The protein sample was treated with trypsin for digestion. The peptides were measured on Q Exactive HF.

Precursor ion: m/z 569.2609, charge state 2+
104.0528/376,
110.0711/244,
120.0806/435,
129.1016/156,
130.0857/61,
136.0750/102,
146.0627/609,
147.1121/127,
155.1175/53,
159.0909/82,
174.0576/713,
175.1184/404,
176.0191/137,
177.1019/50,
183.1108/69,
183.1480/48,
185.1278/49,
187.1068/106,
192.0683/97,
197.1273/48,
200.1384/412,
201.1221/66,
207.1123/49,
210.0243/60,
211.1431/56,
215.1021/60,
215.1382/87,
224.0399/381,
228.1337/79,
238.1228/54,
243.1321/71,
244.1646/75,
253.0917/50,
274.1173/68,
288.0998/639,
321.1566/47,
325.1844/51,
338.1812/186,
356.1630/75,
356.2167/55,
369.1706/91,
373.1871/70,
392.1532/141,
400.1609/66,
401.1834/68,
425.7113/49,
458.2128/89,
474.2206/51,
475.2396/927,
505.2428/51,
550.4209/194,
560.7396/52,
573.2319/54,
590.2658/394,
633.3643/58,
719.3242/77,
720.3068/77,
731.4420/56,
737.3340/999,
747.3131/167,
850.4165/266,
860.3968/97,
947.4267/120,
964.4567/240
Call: [Acetyl]-MNIFDHYR
Assignment confidence: high
Formula: C51H72N14O14S
Calculated monoisotopic mass: 1136.5073 Da
Error: -0.1 ppm
Intensity explained: 72%
Neutral mass: 1136.507 Da
Assigned peaks:
104.0528/376 (imm. M),
110.0711/244 (imm. H),
120.0806/435 (imm. F),
129.1016/156 (unknown),
130.0857/61 (unknown),
136.0750/102 (imm. Y),
146.0627/609 (a1),
147.1121/127 (unknown),
155.1175/53 (unknown),
159.0909/82 (unknown),
174.0576/713 (b1),
175.1184/404 (y1),
176.0191/137 (unknown),
177.1019/50 (unknown),
183.1108/69 (unknown),
183.1480/48 (unknown),
185.1278/49 (unknown),
187.1068/106 (unknown),
192.0683/97 (unknown),
197.1273/48 (unknown),
200.1384/412 (internal NI-28),
201.1221/66 (unknown),
207.1123/49 (unknown),
210.0243/60 (unknown),
211.1431/56 (unknown),
215.1021/60 (unknown),
215.1382/87 (unknown),
224.0399/381 (unknown),
228.1337/79 (internal NI),
238.1228/54 (unknown),
243.1321/71 (unknown),
244.1646/75 (unknown),
253.0917/50 (internal DH),
274.1173/68 (unknown),
288.0998/639 (b2),
321.1566/47 (y2-17),
325.1844/51 (unknown),
338.1812/186 (y2),
356.1630/75 (unknown),
356.2167/55 (unknown),
369.1706/91 (y5^2),
373.1871/70 (a3),
392.1532/141 (unknown),
400.1609/66 (internal FDH),
401.1834/68 (b3),
425.7113/49 (y6^2),
458.2128/89 (y3-17),
474.2206/51 (y7-17^2),
475.2396/927 (y3),
505.2428/51 (unknown),
550.4209/194 (unknown),
560.7396/52 (parent-17^2),
573.2319/54 (unknown),
590.2658/394 (y4),
633.3643/58 (unknown),
719.3242/77 (y5-18),
720.3068/77 (y5-17),
731.4420/56 (unknown),
737.3340/999 (y5),
747.3131/167 (unknown),
850.4165/266 (y6),
860.3968/97 (unknown),
947.4267/120 (y7-17),
964.4567/240 (y7)